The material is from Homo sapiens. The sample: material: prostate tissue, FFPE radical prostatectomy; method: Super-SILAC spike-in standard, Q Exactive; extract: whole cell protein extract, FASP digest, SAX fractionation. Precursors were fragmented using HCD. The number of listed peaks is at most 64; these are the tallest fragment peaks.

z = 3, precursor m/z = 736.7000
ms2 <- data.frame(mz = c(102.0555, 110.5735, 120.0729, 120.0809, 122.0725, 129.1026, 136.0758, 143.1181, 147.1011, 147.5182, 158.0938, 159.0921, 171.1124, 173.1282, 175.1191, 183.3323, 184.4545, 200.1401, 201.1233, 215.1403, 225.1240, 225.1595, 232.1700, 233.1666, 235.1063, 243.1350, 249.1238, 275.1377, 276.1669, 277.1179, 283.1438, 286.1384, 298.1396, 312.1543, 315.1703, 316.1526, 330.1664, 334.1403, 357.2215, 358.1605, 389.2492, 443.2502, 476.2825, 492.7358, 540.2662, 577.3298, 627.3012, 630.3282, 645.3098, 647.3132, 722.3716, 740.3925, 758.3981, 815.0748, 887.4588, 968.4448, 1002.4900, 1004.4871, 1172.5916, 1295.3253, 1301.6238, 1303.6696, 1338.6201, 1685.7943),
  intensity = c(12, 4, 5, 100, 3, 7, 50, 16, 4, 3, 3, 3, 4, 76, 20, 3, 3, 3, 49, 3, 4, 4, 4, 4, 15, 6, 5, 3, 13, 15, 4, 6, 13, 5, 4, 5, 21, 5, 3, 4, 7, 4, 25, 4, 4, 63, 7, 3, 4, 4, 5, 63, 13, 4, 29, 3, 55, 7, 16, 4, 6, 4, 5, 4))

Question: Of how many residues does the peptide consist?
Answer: 19 amino acid residues.

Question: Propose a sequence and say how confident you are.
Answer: SIEIDSLYEGVDFYTSITR (good)

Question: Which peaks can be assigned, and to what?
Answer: 102.0555 = imm. E | 120.0809 = imm. F | 136.0758 = imm. Y | 158.0938 = y1-NH3 | 173.1282 = a2 | 175.1191 = y1 | 201.1233 = b2 | 215.1403 = internal IT | 225.1240 = internal IE-H2O | 243.1350 = internal IE | 276.1669 = y2 | 286.1384 = internal EGV | 298.1396 = internal IDS-H2O | 312.1543 = b3-H2O | 316.1526 = internal IDS | 330.1664 = b3 | 358.1605 = internal EID | 389.2492 = y3 | 443.2502 = b4 | 476.2825 = y4 | 540.2662 = b5-H2O | 577.3298 = y5 | 627.3012 = b6-H2O | 645.3098 = b6 | 740.3925 = y6 | 758.3981 = b7 | 887.4588 = y7 | 1002.4900 = y8 | 1004.4871 = y17++

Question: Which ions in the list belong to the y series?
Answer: y1, y2, y3, y4, y5, y6, y7, y8 and y17.